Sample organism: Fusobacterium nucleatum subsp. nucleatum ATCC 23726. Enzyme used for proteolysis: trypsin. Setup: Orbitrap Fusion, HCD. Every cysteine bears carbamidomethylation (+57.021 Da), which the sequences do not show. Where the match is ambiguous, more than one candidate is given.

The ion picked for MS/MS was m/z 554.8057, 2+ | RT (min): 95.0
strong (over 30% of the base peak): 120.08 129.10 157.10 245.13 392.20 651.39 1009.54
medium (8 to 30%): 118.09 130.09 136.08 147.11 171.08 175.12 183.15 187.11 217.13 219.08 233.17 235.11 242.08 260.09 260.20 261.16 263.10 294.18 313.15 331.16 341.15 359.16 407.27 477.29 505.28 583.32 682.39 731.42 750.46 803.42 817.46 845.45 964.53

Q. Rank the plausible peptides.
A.
1. VGSDVPFFIK	99%

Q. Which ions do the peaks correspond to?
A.
y1 +K 147.11
y2 +I 260.20
y3 +F 407.27
y5 +PF 651.39
y6 +V 750.46
y9 +GSD 1009.54
b2 +VG 157.10
b4 +SD 359.16
y1-NH3 130.09
b4-H2O 341.15
a2 129.10
a4 331.16
int(PF-CO) 217.13
int(FI-CO) 233.17
int(GSD-H2O) 242.08
int(PF) 245.13
int(GSD) 260.09
int(FI) 261.16
int(PFF) 392.20
int(PFFI) 505.28
imm F 120.08

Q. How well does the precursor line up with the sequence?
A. Since the calculated m/z is 554.8055, the error works out to +0.4 ppm.

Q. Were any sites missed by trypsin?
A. None were missed.

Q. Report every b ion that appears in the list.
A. b2 and b4.